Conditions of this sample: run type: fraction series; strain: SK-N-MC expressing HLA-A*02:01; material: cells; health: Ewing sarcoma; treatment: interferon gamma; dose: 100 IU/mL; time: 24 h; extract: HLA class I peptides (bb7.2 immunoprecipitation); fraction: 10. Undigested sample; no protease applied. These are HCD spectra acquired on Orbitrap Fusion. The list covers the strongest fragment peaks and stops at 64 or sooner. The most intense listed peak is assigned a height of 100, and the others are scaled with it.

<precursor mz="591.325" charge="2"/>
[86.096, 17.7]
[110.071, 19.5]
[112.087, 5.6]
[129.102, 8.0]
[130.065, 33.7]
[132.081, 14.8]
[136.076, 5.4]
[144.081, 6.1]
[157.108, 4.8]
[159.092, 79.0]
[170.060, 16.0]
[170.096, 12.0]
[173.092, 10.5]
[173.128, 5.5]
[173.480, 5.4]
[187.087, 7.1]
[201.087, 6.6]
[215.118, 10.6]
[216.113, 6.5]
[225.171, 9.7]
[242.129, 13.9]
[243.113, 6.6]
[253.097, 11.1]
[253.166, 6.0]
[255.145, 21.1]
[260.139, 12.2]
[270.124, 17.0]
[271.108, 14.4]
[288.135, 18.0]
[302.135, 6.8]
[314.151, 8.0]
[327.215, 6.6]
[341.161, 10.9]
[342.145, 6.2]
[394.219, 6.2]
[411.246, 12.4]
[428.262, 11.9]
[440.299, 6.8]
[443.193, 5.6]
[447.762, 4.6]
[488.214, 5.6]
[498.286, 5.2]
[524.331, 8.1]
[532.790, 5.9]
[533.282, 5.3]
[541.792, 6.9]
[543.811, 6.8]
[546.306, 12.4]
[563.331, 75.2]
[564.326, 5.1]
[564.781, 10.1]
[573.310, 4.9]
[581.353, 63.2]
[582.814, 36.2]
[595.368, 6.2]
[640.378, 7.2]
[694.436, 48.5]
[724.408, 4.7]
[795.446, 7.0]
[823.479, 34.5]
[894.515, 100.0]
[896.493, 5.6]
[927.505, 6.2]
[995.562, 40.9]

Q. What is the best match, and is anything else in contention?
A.
1. WTAELGIRHV: confident, 99%

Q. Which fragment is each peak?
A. imm(L/I) at 86.096; imm(H) at 110.071; imm(R-NH3) at 112.087; imm(W) at 159.092; int TA at 173.092; int AE at 201.087; y2 at 255.145; a2 at 260.139; b2-H2O at 270.124; b2 at 288.135; int TAE at 302.135; int GIR at 327.215; b3-H2O at 341.161; y3-NH3 at 394.219; y3 at 411.246; int LGIR at 440.299; y8^2 at 447.762; b4 at 488.214; y9^2 at 498.286; y4 at 524.331; b9^2 at 532.790; y5-NH3 at 564.326; y5 at 581.353; precursor-NH3^2 at 582.814; y6 at 694.436; y7 at 823.479; y8 at 894.515; b8 at 927.505; y9 at 995.562

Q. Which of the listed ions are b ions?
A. b2, b4, b8 and b9.

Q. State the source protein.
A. Ubiquitin-conjugating enzyme E2 S (UBE2S, Q16763), residues 103 to 112.

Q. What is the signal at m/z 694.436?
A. m/z 694.436 is due to y6, that is, the last 6 residues (LGIRHV), charge 1+.

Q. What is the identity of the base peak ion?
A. The ion at m/z 894.515 is y8, corresponding to the last 8 residues (AELGIRHV), charge 1+.